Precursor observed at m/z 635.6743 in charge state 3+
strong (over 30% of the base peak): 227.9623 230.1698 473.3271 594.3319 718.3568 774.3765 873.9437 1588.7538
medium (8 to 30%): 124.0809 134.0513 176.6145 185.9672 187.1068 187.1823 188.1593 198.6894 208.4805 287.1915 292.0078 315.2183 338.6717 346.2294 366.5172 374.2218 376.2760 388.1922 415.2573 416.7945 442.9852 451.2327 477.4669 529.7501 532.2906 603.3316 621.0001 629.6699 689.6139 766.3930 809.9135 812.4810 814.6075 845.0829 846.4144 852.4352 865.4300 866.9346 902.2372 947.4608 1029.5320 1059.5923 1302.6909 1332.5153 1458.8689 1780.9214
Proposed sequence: [+229.1629]-GSASADGATEAERPK[+229.1629]
How sure: near certain, 99%
Calculated mass: 1904.0005 Da
Error: +0.3 ppm
Explained intensity: 49%
Bond coverage: 11 of 14
Precursor neutral mass: 1904.001 Da
Annotated peaks: whole tag 230.1698, b1 287.1915, y3++ 315.2183, a2 346.2294, b2 374.2218, y1 376.2760, y5++ 415.2573, y2 473.3271, b4 532.2906, y9++ 594.3319, b5 603.3316, prec-H2O+++ 629.6699, b6 718.3568, y13++ 766.3930, y14++ 809.9135, y5-NH3 812.4810, b8 846.4144, b9 947.4608, y7 1059.5923, y10 1302.6909

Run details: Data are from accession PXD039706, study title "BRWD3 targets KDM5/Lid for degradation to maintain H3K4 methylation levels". The sample was prepared from Drosophila melanogaster. Sample conditions: material: embryos; time: 18-24 h after egg laying; extract: anti-HA immunoprecipitation; mixed conditions: BRWD3-HA IP and Oregon-R control IP, 3 replicates each. The protein sample was treated with trypsin for digestion. The mass spectrometer used was Orbitrap Fusion, with HCD as the fragmentation method.